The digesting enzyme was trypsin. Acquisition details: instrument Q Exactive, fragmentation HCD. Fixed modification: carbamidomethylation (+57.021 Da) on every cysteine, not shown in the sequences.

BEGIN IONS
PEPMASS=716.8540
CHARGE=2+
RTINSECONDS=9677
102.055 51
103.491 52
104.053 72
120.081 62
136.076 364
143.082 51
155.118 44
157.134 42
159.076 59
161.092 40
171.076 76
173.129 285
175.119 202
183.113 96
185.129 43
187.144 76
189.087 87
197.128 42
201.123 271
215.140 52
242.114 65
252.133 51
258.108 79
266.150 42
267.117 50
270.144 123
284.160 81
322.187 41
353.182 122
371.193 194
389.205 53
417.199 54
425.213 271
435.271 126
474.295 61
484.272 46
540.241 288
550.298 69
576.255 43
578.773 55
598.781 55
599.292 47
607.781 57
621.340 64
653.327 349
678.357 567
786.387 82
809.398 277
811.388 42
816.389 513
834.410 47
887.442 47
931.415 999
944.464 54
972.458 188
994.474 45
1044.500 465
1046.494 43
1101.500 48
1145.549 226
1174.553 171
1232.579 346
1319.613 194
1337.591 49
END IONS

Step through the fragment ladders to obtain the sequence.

The precursor m/z of 716.8540 at charge 2+ translates to a neutral mass of 1431.693 Da.

Beginning at water plus a proton (19.018), read the y ions from the C-terminus:
y1 175.119: +156.101 = R
y3 425.213: +250.094 = perhaps S + Y (order unknown)
y4 540.241: +115.028 = D
y5 653.327: +113.086 = L/I
y6 816.389: +163.062 = Y
y7 931.415: +115.026 = D
y8 1044.500: +113.085 = L/I
y9 1145.549: +101.049 = T
y10 1232.579: +87.030 = S
y11 1319.613: +87.034 = S
From the end of the y ladder to the whole peptide (MH+): 113.09 = L/I

b series, reading in from the N-terminus, initial value a proton (1.007):
b2 201.123: +200.116 = perhaps L/I + S, or T + V (order unknown)
b4 389.205: +188.082 = perhaps S + T (order unknown)

What the steps support is LSSTLDYLD<gap 250.094>R; they leave the rest open. Each L may be isoleucine.

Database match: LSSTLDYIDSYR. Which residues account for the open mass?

The gap of 250.094 is SY, calculated 250.095.
The whole peptide comes to 1431.688 Da, against 1431.693 measured.

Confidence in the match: 99%
Explained peaks: imm. Y 136.076, internal ST-CO 161.092, internal ST-H2O 171.076, a2 173.129, y1 175.119, b2-H2O 183.113, internal TL-CO 187.144, internal ST 189.087, internal TL-H2O 197.128, b2 201.123, internal TL 215.140, b3-H2O 270.144, b4-H2O 371.193, b4 389.205, internal STLD 417.199, y3 425.213, b5-H2O 484.272, y4 540.241, y5 653.327, y6 816.389, y7 931.415, y8 1044.500, y9 1145.549, y10 1232.579, y11 1319.613